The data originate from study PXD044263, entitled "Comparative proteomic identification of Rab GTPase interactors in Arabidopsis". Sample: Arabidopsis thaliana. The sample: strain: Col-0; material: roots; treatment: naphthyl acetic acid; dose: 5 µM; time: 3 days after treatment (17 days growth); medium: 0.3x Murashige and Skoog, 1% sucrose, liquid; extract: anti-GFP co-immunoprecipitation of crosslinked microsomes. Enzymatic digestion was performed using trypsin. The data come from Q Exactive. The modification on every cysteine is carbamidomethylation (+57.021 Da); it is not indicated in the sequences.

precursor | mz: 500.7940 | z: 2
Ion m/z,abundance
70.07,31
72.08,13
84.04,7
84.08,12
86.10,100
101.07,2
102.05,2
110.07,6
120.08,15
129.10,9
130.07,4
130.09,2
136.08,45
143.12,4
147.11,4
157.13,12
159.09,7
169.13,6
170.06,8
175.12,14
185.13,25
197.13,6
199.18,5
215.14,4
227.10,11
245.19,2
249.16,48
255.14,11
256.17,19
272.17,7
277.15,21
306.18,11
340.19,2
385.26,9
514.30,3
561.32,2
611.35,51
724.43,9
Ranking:
1) LYIPEIPR, high, 99%
Monoisotopic mass: 999.5753 Da
Bonds covered: 6 of 7
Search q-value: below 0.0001
Neutral mass: 999.573 Da
Interpreted peaks:
  70.07 imm. P
  84.04 imm. E-H2O
  86.10 imm. L/I
  102.05 imm. E
  136.08 imm. Y
  175.12 y1
  227.10 int(PE)
  249.16 a2
  255.14 y2-NH3
  272.17 y2
  277.15 b2
  306.18 y5(2+)
  340.19 int(IPE)
  385.26 y3
  514.30 y4
  611.35 y5
  724.43 y6